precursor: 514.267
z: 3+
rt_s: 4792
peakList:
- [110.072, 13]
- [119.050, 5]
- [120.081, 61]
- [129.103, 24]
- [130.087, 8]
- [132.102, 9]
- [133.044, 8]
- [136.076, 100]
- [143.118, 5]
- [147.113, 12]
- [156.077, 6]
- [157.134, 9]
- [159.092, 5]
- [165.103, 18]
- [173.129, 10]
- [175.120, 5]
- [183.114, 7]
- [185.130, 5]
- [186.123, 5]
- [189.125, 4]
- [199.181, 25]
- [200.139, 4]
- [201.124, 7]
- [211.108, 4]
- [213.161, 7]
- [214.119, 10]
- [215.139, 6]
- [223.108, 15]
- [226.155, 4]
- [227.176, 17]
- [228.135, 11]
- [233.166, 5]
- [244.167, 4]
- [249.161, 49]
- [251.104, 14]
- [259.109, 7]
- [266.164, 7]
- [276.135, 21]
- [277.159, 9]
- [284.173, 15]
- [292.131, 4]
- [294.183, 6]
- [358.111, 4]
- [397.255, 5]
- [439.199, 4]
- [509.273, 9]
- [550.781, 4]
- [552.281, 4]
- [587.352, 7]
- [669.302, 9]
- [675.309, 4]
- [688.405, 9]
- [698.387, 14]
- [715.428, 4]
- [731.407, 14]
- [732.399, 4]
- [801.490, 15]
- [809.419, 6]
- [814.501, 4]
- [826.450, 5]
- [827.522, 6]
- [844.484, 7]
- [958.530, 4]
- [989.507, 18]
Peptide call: YIFQYQSDVIHK (confidence 99%)
Formula: C73H105N17O20 | Monoisotopic mass: 1539.7722 Da | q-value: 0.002
Peak assignments:
- imm. Y, 136.08
- imm. F, 120.08
- a2, 249.16
- y1-H2O, 129.10
- int. FQ, 276.14
- y8, 989.51
- y2, 284.17
- y6, 698.39
- imm. H, 110.07
- y1, 147.11
- b2, 277.16
- y1-NH3, 130.09
- int. VI, 213.16
- y2-H2O, 266.16
- y7-NH3, 809.42
- y3, 397.26
- y7, 826.45
- int. QY, 292.13
- y9-NH3++, 550.78
- b4, 552.28
- int. FQY, 439.20

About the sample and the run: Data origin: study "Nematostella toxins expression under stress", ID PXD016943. The sample was prepared from Nematostella vectensis. Sample conditions: material: whole polyps (3 females pooled); strain: North Carolina population; treatment: control (20 °C, normal conditions). Protein cleavage by trypsin. MS/MS on Q Exactive, fragmentation by HCD.